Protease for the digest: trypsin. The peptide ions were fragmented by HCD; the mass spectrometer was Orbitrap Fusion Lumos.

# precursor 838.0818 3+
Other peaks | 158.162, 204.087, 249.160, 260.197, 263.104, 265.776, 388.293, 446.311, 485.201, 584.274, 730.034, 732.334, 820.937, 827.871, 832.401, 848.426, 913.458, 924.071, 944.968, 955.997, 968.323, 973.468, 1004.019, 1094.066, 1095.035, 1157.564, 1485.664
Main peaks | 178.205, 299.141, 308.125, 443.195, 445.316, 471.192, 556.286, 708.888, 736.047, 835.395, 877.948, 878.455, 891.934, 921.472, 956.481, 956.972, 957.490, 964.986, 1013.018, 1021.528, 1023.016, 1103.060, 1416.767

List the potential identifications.
SGYYLSSNSHPLRTTC[Carbamidomethyl]QDGKLK
P(correct): 99%

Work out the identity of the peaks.
| m/z | ion |
|---|---|
| 260.197 | y2 |
| 388.293 | y3 |
| 445.316 | y4 |
| 848.426 | y7 |
| 1416.767 | y12 |
| 708.888 | y12^2 |
| 820.937 | y14^2 |
| 877.948 | y15^2 |
| 921.472 | y16^2 |
| 964.986 | y17^2 |
| 1021.528 | y18^2 |
| 1103.060 | y19^2 |
| 308.125 | b3 |
| 471.192 | b4 |
| 584.274 | b5 |
| 956.481 | y17-17^2 |
| 1013.018 | y18-17^2 |
| 1094.066 | y19-18^2 |
| 443.195 | a4 |
| 832.401 | parent-17^3 |
| 878.455 | y15^2+i |

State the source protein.
Complement factor H (CFH, H9H3P6), residues 1203 to 1224 (shared; other genes: 1).

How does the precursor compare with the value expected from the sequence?
Calculation gives m/z 838.0798, hence an error of +2.4 ppm.

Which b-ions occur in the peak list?
b3, b4 and b5.

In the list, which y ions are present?
y2, y3, y4, y7, y12, y14, y15, y16, y17, y18 and y19.